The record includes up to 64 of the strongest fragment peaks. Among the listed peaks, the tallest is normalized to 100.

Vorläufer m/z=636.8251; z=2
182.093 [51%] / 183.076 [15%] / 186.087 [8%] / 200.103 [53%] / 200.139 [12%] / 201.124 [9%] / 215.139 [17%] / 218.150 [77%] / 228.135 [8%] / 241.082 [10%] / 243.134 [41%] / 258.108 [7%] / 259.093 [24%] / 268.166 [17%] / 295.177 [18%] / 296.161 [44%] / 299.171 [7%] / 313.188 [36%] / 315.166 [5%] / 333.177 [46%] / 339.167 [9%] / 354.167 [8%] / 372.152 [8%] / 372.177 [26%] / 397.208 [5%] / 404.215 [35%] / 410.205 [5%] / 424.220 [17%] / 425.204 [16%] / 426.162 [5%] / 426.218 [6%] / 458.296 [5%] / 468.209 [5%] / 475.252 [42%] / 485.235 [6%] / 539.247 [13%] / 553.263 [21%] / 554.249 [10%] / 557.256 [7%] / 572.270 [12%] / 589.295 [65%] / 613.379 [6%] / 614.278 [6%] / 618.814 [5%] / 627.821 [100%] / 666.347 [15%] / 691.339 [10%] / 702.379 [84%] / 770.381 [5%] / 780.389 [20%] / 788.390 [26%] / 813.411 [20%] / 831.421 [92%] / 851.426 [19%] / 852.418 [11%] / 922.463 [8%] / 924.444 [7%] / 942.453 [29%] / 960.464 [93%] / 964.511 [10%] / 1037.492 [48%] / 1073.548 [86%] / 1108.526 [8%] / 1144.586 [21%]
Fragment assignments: {"218.15": "y2 +AK", "333.18": "y3 +D", "404.22": "y4 +A", "475.25": "y5 +A", "589.30": "y6 +N", "702.38": "y7 +L", "831.42": "y8 +E", "960.46": "y9 +E", "1073.55": "y10 +L", "1144.59": "y11 +A", "200.10": "b2 +QA", "313.19": "b3 +L", "200.14": "y2-H2O", "201.12": "y2-NH3", "315.17": "y3-H2O", "572.27": "y6-NH3", "813.41": "y8-H2O", "942.45": "y9-H2O", "182.09": "b2-H2O", "183.08": "b2-NH3", "295.18": "b3-H2O", "296.16": "b3-NH3", "424.22": "b4-H2O", "425.20": "b4-NH3", "553.26": "b5-H2O", "554.25": "b5-NH3", "666.35": "b6-H2O", "780.39": "b7-H2O", "851.43": "b8-H2O", "852.42": "b8-NH3", "922.46": "b9-H2O", "1037.49": "b10-H2O", "1108.53": "b11-H2O", "627.82": "p-H2O(2+)", "186.09": "internal NA", "215.14": "internal LE-CO", "228.14": "internal LN", "241.08": "internal EE-H2O", "243.13": "internal LE", "258.11": "internal AAD", "259.09": "internal EE", "299.17": "internal LNA", "354.17": "internal LEE-H2O", "372.15": "internal NAAD", "372.18": "internal LEE"}
First choice: QALEELNAADAK, near certain, 99%
Modified residues: none
Chemical formula: C53H89N15O21
Share of listed intensity explained: 90%
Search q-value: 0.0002
Species: Chlorobaculum tepidum
Neutral mass: 1271.636 Da
Order not fixed by the main ion series: A11-K12

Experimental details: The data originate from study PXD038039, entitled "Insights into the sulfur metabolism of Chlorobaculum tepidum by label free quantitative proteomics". The sample derives from Chlorobaculum tepidum TLS. The sample: material: extracellular sulfur globules; time: 40 hours post incubation. Enzyme used for proteolysis: trypsin. Acquired with HCD fragmentation.